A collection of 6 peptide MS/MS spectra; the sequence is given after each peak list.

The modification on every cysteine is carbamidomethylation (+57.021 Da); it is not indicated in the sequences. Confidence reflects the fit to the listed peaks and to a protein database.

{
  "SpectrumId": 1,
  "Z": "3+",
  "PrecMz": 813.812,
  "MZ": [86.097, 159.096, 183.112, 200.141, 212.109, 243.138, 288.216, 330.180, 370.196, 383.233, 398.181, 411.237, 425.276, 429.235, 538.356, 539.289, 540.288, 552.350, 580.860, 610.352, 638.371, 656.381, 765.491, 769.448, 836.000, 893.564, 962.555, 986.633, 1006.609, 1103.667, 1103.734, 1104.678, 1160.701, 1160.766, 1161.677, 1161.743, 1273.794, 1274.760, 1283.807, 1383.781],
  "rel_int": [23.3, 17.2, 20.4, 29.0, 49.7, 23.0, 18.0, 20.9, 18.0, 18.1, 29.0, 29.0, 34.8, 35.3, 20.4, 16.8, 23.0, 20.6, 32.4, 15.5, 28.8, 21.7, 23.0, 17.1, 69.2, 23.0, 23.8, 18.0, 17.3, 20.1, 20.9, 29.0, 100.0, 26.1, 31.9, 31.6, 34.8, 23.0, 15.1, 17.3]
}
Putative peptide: QVSLEVIPNWLGPLQNLLHIR (confidence 0.90)
Backbone bonds with an ion: 7 of 20; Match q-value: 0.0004; Species: Homo sapiens
Peak labels: {"y(10)": 1160.701, "internal VSLE": 429.235, "y(11)": 1273.794, "a(2)": 200.141, "internal PNW": 398.181, "immonium L/I": 86.097, "y(4)": 538.356, "y(9)": 1103.667, "y(6)^2": 383.233, "y(8)": 1006.609, "b(7)": 769.448, "b(5)-18": 539.289}

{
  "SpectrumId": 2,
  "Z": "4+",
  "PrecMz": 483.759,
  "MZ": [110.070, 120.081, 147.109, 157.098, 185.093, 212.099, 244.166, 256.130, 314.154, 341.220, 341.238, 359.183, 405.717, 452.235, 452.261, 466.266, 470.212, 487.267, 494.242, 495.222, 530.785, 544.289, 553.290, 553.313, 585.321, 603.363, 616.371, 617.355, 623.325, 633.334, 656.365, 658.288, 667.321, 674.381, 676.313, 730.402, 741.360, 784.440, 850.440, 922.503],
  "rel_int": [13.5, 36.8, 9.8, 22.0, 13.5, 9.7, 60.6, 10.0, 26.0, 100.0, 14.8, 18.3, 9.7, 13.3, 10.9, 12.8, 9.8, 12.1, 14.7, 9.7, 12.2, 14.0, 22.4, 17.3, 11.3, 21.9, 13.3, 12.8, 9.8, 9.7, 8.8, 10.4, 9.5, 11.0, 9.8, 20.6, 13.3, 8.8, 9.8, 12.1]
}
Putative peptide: SPAGSIVHELNPNFQPPK (confidence 0.90)
Backbone bonds with an ion: 5 of 17; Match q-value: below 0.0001; Species: Homo sapiens
Peak labels: {"y(3)": 341.220, "y(2)": 244.166, "immonium F": 120.081, "b(11)^2": 553.290, "a(2)": 157.098, "internal HELN": 494.242, "b(11)-18^2": 544.289, "immonium H": 110.070, "b(2)": 185.093, "b(10)-18^2": 487.267, "b(3)": 256.130, "y(7)-17^2": 405.717}

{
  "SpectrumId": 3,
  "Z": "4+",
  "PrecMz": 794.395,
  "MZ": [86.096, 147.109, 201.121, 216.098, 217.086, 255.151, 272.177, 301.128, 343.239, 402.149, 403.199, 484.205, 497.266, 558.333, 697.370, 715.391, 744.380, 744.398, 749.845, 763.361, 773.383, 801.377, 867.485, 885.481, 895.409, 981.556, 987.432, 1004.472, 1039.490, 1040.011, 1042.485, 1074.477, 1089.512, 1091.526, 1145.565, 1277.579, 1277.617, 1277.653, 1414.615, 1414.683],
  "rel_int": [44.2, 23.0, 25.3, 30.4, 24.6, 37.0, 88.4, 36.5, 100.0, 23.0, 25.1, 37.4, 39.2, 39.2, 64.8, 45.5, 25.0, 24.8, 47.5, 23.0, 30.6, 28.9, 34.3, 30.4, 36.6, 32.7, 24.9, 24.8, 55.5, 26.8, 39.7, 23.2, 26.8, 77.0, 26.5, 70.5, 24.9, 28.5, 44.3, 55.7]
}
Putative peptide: WISLNTVALVTDNAVYHWSMEGESQPVK (confidence 0.90)
Backbone bonds with an ion: 8 of 27; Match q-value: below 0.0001; Species: Homo sapiens
Peak labels: {"y(3)": 343.239, "a(2)": 272.177, "y(11)": 1277.579, "b(6)-18": 697.370, "b(6)": 715.391, "y(12)": 1414.615, "immonium L/I": 86.096, "y(5)": 558.333, "internal YH": 301.128, "b(8)-18": 867.485, "b(9)-17": 981.556, "b(8)": 885.481, "internal NT": 216.098, "y(20)^2": 1145.565, "y(7)": 744.380, "y(9)-17": 987.432, "y(9)": 1004.472, "y(10)-17": 1074.477}

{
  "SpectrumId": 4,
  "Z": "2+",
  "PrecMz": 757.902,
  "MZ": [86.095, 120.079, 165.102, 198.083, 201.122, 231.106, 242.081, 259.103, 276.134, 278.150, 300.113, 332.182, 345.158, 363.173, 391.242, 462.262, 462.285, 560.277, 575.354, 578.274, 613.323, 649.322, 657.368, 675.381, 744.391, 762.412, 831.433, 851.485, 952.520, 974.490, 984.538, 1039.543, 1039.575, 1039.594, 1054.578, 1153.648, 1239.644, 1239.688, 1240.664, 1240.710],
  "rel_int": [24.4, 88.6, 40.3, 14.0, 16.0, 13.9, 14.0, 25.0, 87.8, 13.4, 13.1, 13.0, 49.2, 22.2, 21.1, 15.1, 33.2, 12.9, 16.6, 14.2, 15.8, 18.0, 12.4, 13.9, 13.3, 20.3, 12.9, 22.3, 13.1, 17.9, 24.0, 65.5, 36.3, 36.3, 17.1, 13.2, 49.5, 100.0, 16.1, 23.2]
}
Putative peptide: FQSISTEFLALMK (confidence 0.99)
Backbone bonds with an ion: 8 of 12; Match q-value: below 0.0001; Species: Homo sapiens
Peak labels: {"immonium F": 120.079, "b(2)": 276.134, "y(9)": 1039.543, "y(11)": 1239.644, "b(3)-18": 345.158, "b(2)-17": 259.103, "immonium L/I": 86.095, "y(7)": 851.485, "b(3)": 363.173, "y(3)": 391.242, "y(5)": 575.354, "internal SI": 201.122, "y(2)": 278.150, "y(8)": 952.520}

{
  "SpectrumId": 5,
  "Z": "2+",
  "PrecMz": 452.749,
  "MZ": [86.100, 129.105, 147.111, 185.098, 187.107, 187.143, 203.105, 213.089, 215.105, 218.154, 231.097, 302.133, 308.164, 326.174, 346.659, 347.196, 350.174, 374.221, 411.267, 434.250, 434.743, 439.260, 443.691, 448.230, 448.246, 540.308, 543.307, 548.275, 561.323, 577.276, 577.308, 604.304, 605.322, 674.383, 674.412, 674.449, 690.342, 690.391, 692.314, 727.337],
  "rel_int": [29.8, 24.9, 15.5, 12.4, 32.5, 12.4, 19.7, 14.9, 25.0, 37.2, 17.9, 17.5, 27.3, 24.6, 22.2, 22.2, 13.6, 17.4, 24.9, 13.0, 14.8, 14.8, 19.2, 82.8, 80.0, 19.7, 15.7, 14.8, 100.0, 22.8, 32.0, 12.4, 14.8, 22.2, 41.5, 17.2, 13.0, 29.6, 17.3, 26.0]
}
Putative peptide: ETLLTEAK (confidence 0.99)
Backbone bonds with an ion: 6 of 7; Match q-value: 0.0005; Species: Homo sapiens
Peak labels: {"y(5)": 561.323, "y(4)": 448.246, "y(6)": 674.412, "y(2)": 218.154, "b(3)-18": 326.174, "y(3)": 347.196, "a(2)": 203.105, "b(5)-18": 540.308, "b(2)": 231.097, "y(5)-18": 543.307, "y(1)": 147.111, "b(2)-18": 213.089, "b(4)-18": 439.260}

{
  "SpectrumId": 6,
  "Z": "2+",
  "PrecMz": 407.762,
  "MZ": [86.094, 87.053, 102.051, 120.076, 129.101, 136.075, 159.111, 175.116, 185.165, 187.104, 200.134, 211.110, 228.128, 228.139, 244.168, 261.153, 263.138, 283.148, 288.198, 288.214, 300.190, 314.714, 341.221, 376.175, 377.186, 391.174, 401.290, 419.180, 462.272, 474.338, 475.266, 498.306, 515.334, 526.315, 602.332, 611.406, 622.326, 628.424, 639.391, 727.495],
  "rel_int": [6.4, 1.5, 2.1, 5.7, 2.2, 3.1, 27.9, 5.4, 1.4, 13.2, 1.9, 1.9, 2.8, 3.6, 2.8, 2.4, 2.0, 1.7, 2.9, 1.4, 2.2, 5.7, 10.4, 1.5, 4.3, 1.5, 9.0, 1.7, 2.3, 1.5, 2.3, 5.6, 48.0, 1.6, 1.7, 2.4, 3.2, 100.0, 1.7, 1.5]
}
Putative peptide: SVINLLR (confidence 0.99)
Backbone bonds with an ion: 6 of 6; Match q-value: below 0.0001
Peak labels: {"y(5)": 628.424, "y(4)": 515.334, "a(2)": 159.111, "b(2)": 187.104, "internal INL": 341.221, "y(3)": 401.290, "immonium L/I": 86.094, "y(5)^2": 314.714, "y(4)-17": 498.306, "y(1)": 175.116, "y(2)": 288.198, "b(3)": 300.190, "y(6)": 727.495}

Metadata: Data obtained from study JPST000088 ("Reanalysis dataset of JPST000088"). Source species: Homo sapiens. Raw data were re-searched with three search engines and a combined score under target-decoy FDR control. Runs are repeated analyses of the same fibroblast line, with no experimental groups. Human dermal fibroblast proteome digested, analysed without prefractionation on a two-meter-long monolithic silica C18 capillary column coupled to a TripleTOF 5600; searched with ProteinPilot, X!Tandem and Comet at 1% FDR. The protease used was trypsin. Analysis was carried out on TripleTOF 5600.